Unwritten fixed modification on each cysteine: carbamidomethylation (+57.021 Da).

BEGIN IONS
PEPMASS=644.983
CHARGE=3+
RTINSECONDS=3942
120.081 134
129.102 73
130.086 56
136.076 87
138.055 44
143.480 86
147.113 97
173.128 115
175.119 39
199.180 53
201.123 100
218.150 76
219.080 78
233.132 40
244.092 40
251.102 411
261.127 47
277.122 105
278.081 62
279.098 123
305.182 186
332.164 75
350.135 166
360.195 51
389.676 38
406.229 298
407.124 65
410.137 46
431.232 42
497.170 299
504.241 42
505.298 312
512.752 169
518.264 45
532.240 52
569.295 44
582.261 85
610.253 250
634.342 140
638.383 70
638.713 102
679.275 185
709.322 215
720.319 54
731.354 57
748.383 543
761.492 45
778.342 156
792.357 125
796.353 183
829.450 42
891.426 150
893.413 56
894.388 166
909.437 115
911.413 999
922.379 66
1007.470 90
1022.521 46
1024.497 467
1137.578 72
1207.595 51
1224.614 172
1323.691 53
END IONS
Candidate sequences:
#1 DYAM(+15.99)IVSLLM(+31.99)NEVTSAK: very likely
Chemical formula: C82H137N19O30S2
Share of listed intensity explained: 84%
Annotated peaks:
911.413: y8+
748.383: y7+
1024.497: y9+
251.102: a2+
505.298: y5+
497.170: b4+
406.229: y4+
610.253: b5+
709.322: b6+
305.182: y3+
796.353: b7+
1224.614: y11+
512.752: y9++
350.135: b3+
894.388: y8-NH3+
778.342: b7-H2O+
891.426: b8-H2O+
634.342: y6+
279.098: b2+
909.437: b8+
277.122: LM(+31.99) internal
201.123: y2-NH3+
147.113: y1+
1007.470: y9-NH3+
136.076: immonium Y
582.261: a5+
219.080: AM(+15.99) internal
218.150: y2+
332.164: AM(+15.99)I internal
129.102: y1-H2O+
1137.578: y10+
407.124: M(+31.99)NE internal
278.081: M(+31.99)N internal
731.354: y7-NH3+
130.086: y1-NH3+
1323.691: y12+
1207.595: y11-NH3+
360.195: M(+15.99)IV internal
261.127: M(+15.99)I internal
1022.521: b9+
569.295: y10++
504.241: y9-NH3++
431.232: AM(+15.99)IV internal
233.132: M(+15.99)I-CO internal
244.092: NE internal

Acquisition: The sample originates from Caenorhabditis elegans. Sample details: treatment: BS3 cross-linking; dose: 0.5 mM BS3; extract: in-gel trypsin digest of cross-linked bands. Proteolysis was carried out with trypsin. The instrument in this experiment was Orbitrap Ascend.